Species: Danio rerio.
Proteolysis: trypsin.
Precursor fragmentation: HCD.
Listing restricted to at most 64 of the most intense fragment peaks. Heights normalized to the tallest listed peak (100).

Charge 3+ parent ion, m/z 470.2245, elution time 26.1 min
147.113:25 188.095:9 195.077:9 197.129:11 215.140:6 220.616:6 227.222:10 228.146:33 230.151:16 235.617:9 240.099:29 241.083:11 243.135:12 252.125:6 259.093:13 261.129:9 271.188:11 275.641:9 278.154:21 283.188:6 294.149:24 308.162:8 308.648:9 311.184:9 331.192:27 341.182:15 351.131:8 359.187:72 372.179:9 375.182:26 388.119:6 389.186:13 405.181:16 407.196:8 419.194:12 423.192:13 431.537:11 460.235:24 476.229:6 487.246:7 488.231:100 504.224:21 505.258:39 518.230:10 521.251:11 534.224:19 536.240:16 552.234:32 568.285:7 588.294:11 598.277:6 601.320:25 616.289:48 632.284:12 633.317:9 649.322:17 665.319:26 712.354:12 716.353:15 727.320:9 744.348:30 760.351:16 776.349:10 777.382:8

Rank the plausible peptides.
RAMEQQLEEM(ox)K, 0.99

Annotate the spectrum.
147.11 is y1+; 215.14 is internal-LE-CO; 228.15 is b2+; 230.15 is y2-CH4SO+; 235.62 is b4-H2O++; 241.08 is internal-EE-H2O; 243.14 is internal-LE; 259.09 is internal-EE; 294.15 is y2+; 308.65 is b5++; 331.19 is a3+; 359.19 is b3+; 372.18 is internal-LEE; 405.18 is y3-H2O+; 423.19 is y3+; 460.24 is a4+; 488.23 is b4+; 534.22 is y4-H2O+; 552.23 is y4+; 588.29 is a5+; 598.28 is b5-H2O+; 601.32 is y5-CH4SO+; 616.29 is b5+; 665.32 is y5+; 716.35 is a6+; 727.32 is b6-NH3+; 744.35 is b6+; 776.35 is y6-NH3+